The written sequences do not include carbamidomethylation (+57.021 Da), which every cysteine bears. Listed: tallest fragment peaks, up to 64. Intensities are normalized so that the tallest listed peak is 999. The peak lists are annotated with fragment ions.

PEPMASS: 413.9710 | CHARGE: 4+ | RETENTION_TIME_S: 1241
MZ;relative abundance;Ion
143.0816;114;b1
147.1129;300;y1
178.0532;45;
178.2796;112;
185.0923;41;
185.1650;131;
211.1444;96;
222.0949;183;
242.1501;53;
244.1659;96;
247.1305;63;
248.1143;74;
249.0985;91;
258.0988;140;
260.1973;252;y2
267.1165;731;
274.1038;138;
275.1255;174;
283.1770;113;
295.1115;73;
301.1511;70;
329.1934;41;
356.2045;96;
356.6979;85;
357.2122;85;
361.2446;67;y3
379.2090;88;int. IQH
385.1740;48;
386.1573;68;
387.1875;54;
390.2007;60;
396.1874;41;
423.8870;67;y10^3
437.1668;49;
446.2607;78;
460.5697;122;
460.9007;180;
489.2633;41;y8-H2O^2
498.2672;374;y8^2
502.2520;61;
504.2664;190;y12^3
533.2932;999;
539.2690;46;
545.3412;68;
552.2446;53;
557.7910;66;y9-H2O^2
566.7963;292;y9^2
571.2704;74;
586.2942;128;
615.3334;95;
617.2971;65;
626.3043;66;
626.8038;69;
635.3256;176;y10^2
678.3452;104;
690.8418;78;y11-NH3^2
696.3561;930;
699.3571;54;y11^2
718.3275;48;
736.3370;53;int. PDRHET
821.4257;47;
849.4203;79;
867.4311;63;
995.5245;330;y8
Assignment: [+43.0058]-VIQHHPDRHETLK (0.80)
Precursor neutral mass: 1651.855 Da

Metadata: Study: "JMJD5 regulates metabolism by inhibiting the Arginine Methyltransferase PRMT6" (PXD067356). Species listed for the study: Homo sapiens and Mus musculus. Conditions of this sample: genotype: JMJD5 catalytically dead mutant. Proteolysis was carried out with trypsin. For these measurements the instrument was Orbitrap Fusion Lumos and fragmentation was done by HCD.